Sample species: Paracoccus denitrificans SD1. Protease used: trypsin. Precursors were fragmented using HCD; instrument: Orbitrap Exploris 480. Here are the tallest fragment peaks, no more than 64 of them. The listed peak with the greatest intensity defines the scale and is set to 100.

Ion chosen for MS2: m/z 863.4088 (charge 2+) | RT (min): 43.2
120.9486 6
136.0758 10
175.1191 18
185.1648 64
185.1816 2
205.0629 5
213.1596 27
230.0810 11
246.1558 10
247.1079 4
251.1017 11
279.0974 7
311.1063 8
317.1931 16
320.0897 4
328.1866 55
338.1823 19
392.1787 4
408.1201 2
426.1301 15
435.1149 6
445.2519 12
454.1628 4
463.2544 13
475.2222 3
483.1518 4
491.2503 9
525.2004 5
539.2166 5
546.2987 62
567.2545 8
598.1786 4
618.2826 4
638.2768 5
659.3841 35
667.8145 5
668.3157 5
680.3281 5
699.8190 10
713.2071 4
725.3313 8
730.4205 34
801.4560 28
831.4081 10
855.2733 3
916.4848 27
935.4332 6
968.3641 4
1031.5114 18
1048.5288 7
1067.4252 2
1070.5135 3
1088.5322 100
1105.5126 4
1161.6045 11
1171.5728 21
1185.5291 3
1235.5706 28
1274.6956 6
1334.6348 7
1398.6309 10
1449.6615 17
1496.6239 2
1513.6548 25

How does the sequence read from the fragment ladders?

A neutral mass of 1724.803 Da follows from the precursor at m/z 863.4088 with charge 2+.

y series (read from the C-terminus; start 19.018, water plus a proton):
y1 175.1191: +156.1013 = R
y2 246.1558: +71.0367 = A
y3 317.1931: +71.0373 = A
y4 445.2519: +128.0588 = Q
y5 546.2987: +101.0468 = T
y6 659.3841: +113.0854 = L/I
y7 730.4205: +71.0364 = A
y8 801.4560: +71.0355 = A
y9 916.4848: +115.0288 = D
y10 1031.5114: +115.0266 = D
y11 1088.5322: +57.0208 = G
y12 1235.5706: +147.0384 = M(+15.99)
y13 1398.6309: +163.0603 = Y
y14 1513.6548: +115.0239 = D
The last y ion falls 212.16 short of MH+, which corresponds to a gap that could be L/I + V

b ions read from the N-terminal end; the starting point is a proton (1.007):
b2 213.1596: +212.1523 = a gap that could be L/I + V
b3 328.1866: +115.0270 = D
b4 491.2503: +163.0637 = Y
b? 1067.4252: +576.1749 = an unassigned stretch

The steps fix [212.1523 Da]DYM[Oxidation]GDDAALTQAAR, where a mass stands for residues that they leave open. L stands for leucine or isoleucine, which have the same mass.

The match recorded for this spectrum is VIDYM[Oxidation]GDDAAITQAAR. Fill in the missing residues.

Gap 212.1523 -> VI (212.152)
Whole peptide: calculated 1724.804 Da, measured 1724.803.

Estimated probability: 0.99
Peak annotations: y1 (175.12) | y2 (246.16) | y3 (317.19) | y4 (445.25) | y5 (546.30) | y6 (659.38) | y7 (730.42) | y8 (801.46) | y9 (916.48) | y10 (1031.51) | y11 (1088.53) | y12 (1235.57) | y12^2 (618.28) | y13 (1398.63) | y13^2 (699.82) | y14 (1513.65) | b2 (213.16) | b3 (328.19) | b4 (491.25) | b10 (1067.43) | y11-H2O (1070.51) | y12-CH4SO (1171.57) | y13-CH4SO (1334.63) | y14-CH4SO (1449.66) | y14-NH3 (1496.62) | a2 (185.16) | a4 (463.25) | prec-CH4SO^2 (831.41) | internal-M[Oxidation]G (205.06) | internal-DY-CO (251.10) | internal-DY (279.10) | internal-YM[Oxidation] (311.11) | internal-M[Oxidation]GD (320.09) | internal-IDY (392.18) | internal-DYM[Oxidation] (426.13) | internal-M[Oxidation]GDD (435.11) | internal-DYM[Oxidation]G (483.15) | internal-IDYM[Oxidation] (539.22) | Imm-Y (136.08)